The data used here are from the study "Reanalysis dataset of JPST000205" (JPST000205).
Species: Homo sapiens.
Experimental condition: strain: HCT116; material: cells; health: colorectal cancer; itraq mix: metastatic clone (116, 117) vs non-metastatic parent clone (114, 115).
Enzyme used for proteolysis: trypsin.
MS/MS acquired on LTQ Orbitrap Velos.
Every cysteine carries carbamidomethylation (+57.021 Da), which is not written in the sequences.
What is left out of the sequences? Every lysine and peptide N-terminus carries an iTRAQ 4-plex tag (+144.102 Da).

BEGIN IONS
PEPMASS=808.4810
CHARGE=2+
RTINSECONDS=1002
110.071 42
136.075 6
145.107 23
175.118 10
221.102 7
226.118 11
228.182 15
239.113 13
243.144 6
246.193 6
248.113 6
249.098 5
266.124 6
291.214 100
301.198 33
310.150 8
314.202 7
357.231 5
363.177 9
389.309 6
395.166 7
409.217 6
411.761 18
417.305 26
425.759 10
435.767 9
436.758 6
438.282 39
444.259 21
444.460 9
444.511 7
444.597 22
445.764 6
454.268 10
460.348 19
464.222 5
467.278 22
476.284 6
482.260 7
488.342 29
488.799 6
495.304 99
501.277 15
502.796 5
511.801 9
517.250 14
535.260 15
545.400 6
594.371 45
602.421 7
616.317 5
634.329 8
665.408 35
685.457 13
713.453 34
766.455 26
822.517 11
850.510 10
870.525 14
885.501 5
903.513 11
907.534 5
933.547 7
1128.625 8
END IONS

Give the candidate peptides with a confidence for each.
  KAPQHTAVGFK, almost certain

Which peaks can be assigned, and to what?
mz,ion
291.214,y1
438.282,y2
495.304,y3
594.371,y4
665.408,y5
766.455,y6
903.513,y7
1128.625,y9
417.305,b1
488.342,b2
713.453,b4
850.510,b5
425.759,b5++
476.284,b6++
511.801,b7++
885.501,y7-H2O
933.547,b6-H2O
467.278,b6-H2O++
502.796,b7-H2O++
389.309,a1
460.348,a2
685.457,a4
822.517,a5
221.102,int. HT-H2O
226.118,int. PQ
239.113,int. HT
266.124,int. QH
310.150,int. HTA
363.177,int. PQH
409.217,int. HTAV
464.222,int. PQHT
535.260,int. PQHTA
634.329,int. PQHTAV
110.071,immonium H
145.107,cleaved tag

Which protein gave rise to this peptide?
26S proteasome non-ATPase regulatory subunit 3 (PSMD3, O43242), residues 315 to 325.

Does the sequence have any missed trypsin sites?
Cleavage did not occur after K1; the total is 1.